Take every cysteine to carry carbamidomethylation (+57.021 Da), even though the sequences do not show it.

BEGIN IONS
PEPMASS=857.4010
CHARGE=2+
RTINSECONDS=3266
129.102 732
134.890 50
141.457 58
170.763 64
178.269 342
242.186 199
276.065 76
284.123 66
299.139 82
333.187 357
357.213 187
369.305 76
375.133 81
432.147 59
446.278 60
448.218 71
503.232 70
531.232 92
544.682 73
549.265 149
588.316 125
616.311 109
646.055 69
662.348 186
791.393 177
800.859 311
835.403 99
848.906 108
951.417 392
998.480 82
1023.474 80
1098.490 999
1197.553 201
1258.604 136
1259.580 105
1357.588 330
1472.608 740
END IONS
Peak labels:
y3+ +SAR 333.187
y4+ +D 448.218
y5+ +T 549.265
y6+ +L 662.348
y7+ +E 791.393
y8+ +C 951.417
y9+ +F 1098.490
y10+ +V 1197.553
y11+ +C 1357.588
y12+ +D 1472.608
y13++ +K 800.859
b2+ +IK 242.186
b3+ +D 357.213
b5+ +CV 616.311
a5+ 588.316
int. DC 276.065
int. DCV 375.133
int. KDCV 503.232
Sequence: IKDCVFCELTDSAR [0.99]
Modifications: only the fixed ones | Bonds covered: 11 of 13 | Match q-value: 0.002 | From protein: Sperm acrosome membrane-associated protein 4 (Spaca4, Q80ZQ0) | Location: 20-33 | Protein's organism: Mus musculus | Measured neutral mass: 1712.787 Da | Cleavage: one end was not made by the enzyme

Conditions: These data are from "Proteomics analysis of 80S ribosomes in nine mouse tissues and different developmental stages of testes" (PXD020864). organism=Mus musculus. Sample conditions: material: testis; time: adult; extract: 80S ribosome (monosome) proteins. The protein sample was treated with trypsin for digestion. Spectra from Orbitrap Fusion Lumos, fragmentation method HCD.